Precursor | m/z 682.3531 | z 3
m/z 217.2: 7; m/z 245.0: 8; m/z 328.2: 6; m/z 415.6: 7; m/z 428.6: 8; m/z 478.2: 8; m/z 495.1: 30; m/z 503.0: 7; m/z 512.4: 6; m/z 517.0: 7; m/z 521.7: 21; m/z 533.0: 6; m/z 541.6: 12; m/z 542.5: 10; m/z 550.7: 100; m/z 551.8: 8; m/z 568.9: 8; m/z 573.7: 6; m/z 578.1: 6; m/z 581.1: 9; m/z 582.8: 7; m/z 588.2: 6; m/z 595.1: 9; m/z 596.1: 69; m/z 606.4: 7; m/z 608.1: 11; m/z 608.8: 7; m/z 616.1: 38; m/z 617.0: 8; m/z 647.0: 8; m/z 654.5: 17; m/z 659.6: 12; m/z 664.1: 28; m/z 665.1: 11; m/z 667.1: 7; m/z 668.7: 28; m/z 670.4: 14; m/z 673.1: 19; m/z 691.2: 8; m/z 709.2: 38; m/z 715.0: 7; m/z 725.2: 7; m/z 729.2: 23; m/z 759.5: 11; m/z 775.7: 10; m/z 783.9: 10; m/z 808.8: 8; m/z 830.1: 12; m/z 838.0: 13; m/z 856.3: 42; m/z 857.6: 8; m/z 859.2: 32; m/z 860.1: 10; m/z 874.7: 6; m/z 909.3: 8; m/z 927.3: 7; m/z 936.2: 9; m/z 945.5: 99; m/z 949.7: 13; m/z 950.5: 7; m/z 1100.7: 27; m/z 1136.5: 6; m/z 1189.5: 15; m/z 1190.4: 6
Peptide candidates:
  RSESGVITDPFFLTPNHK (confidence 0.99)
Molecular formula: C92H141N25O28 | Theoretical neutral mass: 2044.0378 Da | Precursor mass error: -0.2 ppm | Intensity explained: 62% | Bonds covered: 11 of 17 | Stretches of unproven order: R1-G5, P15-H17
Annotation: b8++ (415.6), y7++ (428.6), y4 (495.1), b5 (517.0), b10++ (521.7), y9++ (550.7), y5-H2O (578.1), a6 (588.2), b11++ (595.1), y5 (596.1), y10++ (608.1), b6 (616.1), b6 13C (617.0), b12-H2O++ (659.6), b12++ (668.7), y6-H2O (691.2), y6 (709.2), b13++ (725.2), b7 (729.2), b14++ (775.7), b8 (830.1), y7 (856.3), b9-H2O (927.3), b9 or y17++ (945.5), b17++ (949.7), b11 (1189.5), b11 13C (1190.4)

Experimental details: For digestion, trypsin was used. The instrument was Orbitrap Fusion Lumos, and the fragmentation method was CID. Expect fragment mass errors of up to 0.5 m/z.